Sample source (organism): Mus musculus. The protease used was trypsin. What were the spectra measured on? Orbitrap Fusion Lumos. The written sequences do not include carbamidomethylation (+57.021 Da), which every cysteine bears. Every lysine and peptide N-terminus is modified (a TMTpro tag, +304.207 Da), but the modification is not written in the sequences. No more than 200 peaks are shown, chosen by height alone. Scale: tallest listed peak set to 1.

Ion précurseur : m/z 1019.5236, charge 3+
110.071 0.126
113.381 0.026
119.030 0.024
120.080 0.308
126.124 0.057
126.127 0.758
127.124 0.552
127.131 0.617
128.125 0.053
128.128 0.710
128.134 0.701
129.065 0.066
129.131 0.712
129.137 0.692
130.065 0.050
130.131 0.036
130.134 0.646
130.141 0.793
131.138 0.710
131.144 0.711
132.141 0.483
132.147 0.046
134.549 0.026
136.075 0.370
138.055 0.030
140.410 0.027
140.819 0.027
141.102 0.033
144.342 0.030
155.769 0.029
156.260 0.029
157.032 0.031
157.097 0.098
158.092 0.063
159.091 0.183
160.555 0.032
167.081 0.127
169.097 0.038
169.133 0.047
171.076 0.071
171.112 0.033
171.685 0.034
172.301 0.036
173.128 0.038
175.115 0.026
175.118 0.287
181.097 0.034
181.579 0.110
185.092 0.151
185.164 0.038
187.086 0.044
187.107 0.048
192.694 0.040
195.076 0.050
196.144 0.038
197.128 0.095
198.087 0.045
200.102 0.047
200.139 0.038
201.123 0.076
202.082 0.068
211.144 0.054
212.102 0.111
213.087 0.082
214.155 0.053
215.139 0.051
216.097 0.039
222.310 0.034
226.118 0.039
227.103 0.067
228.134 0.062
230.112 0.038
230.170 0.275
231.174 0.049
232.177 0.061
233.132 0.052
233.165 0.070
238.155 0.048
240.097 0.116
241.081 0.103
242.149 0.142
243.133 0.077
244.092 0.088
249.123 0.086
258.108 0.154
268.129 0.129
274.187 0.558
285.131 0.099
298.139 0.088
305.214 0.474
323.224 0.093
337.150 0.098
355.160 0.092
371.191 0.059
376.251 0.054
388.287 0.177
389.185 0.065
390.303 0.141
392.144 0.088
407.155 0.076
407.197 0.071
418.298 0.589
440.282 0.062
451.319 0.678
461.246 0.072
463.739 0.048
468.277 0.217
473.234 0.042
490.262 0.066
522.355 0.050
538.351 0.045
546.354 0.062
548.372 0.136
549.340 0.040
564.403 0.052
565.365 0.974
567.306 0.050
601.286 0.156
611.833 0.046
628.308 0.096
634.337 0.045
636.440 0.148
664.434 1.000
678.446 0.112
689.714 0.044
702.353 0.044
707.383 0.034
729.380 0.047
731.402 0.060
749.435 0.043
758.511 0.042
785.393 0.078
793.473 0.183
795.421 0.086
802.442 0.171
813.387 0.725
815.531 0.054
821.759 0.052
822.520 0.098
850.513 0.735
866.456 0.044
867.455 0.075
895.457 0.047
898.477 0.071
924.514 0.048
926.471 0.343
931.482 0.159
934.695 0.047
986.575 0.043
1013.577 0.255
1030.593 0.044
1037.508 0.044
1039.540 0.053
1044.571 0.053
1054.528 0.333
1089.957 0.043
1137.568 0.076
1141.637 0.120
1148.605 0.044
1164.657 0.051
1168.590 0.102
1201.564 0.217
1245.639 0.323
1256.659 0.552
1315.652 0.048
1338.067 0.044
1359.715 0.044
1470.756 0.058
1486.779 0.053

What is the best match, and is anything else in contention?
LFVWYQDPSTSLFEDMDLNK (0.98)

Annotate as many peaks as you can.
120.080 imm F, 126.124 tag reporter, 126.127 tag reporter, 127.124 tag reporter, 127.131 tag reporter, 128.125 tag reporter, 128.128 tag reporter, 128.134 tag reporter, 129.131 tag reporter, 129.137 tag reporter, 130.131 tag reporter, 130.134 tag reporter, 130.141 tag reporter, 131.138 tag reporter, 131.144 tag reporter, 132.141 tag reporter, 132.147 tag reporter, 136.075 imm Y, 157.097 internal PS-CO, 159.091 imm W, 167.081 internal PS-H2O, 173.128 internal SL-CO, 185.092 internal PS, 200.139 internal LN-CO, 201.123 internal SL, 213.087 internal DP, 216.097 internal QD-CO, 228.134 internal LN, 244.092 internal QD, 305.214 intact tag, 390.303 a1, 392.144 internal FED, 407.155 internal YQD, 418.298 b1, 451.319 y1, 565.365 b2, 636.440 a3, 664.434 b3, 678.446 y3, 793.473 y4, 822.520 a4, 850.513 b4, 924.514 y5, 1013.577 b5, 1039.540 y6, 1141.637 b6, 1168.590 y7, 1256.659 b7, 1315.652 y8

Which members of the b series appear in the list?
b1, b2, b3, b4, b5, b6 and b7.